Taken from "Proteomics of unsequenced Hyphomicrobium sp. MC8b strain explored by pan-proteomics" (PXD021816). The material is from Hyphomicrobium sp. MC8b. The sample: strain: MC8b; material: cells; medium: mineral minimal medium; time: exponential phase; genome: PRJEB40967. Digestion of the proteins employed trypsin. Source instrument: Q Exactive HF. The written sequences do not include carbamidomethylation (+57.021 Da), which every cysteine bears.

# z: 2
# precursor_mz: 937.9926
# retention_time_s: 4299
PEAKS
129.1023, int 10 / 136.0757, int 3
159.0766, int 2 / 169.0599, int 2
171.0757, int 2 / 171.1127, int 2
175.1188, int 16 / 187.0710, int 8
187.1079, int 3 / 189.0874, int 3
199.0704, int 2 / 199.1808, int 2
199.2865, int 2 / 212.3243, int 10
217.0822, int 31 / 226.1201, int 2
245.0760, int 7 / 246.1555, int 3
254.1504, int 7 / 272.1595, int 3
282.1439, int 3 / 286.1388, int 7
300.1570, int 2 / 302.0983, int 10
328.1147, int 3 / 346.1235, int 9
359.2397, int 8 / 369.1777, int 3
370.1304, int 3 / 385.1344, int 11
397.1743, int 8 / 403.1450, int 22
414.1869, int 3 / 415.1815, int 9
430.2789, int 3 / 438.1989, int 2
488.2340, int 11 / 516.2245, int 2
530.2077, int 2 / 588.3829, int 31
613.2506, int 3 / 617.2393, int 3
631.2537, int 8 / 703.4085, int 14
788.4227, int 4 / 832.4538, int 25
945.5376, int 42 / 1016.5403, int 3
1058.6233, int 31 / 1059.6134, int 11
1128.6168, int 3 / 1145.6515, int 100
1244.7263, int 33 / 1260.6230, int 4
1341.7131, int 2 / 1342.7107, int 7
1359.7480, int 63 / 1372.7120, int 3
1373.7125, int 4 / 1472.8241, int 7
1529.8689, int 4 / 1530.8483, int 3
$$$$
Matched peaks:
y1+: 175.1188
a2+: 189.0874
b2-H2O+: 199.0704
b2+: 217.0822
y2+: 246.1555
int(EGI-H2O): 282.1439
int(GID): 286.1388
int(EGI): 300.1570
int(DEG): 302.0983
b3-H2O+: 328.1147
b3+: 346.1235
y3+: 359.2397
b4-H2O+: 385.1344
b4+: 403.1450
int(DEGI): 415.1815
a5+: 488.2340
b5+: 516.2245
b6-H2O+: 613.2506
b6+: 631.2537
y11+: 1244.7263
y12-NH3+: 1342.7107
y12+: 1359.7480
y13+: 1472.8241
y14+: 1529.8689
Assignment: TDEGIDISLLEDSKLAR - 95%
Mods: none; Precursor mass error: +3.9 ppm; Intensity explained: 43%; Precursor neutral mass: 1873.971 Da; Residues whose order the peaks leave open: T1-D2, I7-K14